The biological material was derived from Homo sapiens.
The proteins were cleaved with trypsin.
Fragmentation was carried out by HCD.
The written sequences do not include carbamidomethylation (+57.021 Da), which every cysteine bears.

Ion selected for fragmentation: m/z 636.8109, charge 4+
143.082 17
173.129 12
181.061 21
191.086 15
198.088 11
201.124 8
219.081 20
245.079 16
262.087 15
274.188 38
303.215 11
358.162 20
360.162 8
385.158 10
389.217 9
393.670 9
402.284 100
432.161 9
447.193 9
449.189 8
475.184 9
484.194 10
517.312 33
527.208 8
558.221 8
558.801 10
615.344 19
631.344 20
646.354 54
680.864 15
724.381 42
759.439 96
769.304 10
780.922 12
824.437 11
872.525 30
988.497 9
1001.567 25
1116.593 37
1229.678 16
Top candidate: NM[Oxidation]QHQNQSLSMLDEILEDVRK [99%]
Intensity explained: 82%
Bond coverage: 16 of 20
Source protein: Transmembrane and coiled-coil domain-containing protein 3 (TMCO3, Q6UWJ1)
Location: 169-189
Neutral mass: 2543.214 Da
Order not fixed by the main ion series: N1-M2, Q3-H4, Q5-N6, R20-K21
What each peak is:
303.215,y2
402.284,y3
517.312,y4
646.354,y5
759.439,y6
872.525,y7
1001.567,y8
1116.593,y9
558.801,y9 2+
1229.678,y10
615.344,y10 2+
680.864,y11 2+
724.381,y12 2+
780.922,y13 2+
824.437,y14 2+
262.087,b2
527.208,b4
769.304,b6
385.158,b6 2+
449.189,b7 2+
198.088,b2-CH4SO
484.194,b8-NH3 2+
173.129,int(SL-CO)
191.086,int(SM-CO)
201.124,int(SL)
219.081,int(SM)
245.079,int(DE)
358.162,int(LDE)
360.162,int(MLD)
447.193,int(SMLD)